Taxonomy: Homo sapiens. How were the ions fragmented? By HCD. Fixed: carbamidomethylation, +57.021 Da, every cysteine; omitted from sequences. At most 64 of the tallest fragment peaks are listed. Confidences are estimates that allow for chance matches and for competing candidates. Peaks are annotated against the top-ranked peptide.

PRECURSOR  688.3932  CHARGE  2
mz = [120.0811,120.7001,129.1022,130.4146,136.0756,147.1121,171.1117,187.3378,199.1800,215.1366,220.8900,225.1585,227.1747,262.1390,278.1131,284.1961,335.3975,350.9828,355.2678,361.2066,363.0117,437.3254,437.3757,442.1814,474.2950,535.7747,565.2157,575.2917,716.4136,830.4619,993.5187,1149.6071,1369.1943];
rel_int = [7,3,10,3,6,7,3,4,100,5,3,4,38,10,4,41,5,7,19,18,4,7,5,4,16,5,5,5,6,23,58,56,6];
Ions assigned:
147.1121,y1 +K
262.1390,y2 +D
361.2066,y3 +V
474.2950,y4 +I
716.4136,y6 +LE
830.4619,y7 +N
993.5187,y8 +Y
1149.6071,y10 +GV
227.1747,b2 +LL
284.1961,b3 +G
129.1022,y1-H2O
199.1800,a2
171.1117,int LG
278.1131,int YN
136.0756,immonium Y
Hits: {"LLGVYNLEIVDK": "high, 99%"}
Mods: none | Molecular formula: C64H106N14O19 | Monoisotopic mass: 1374.7759 Da | Intensity explained: 80% | Bond coverage: 9 of 11 | Organism: Homo sapiens | Observed mass: 1374.772 Da | Order not fixed by the main ion series: L7-E8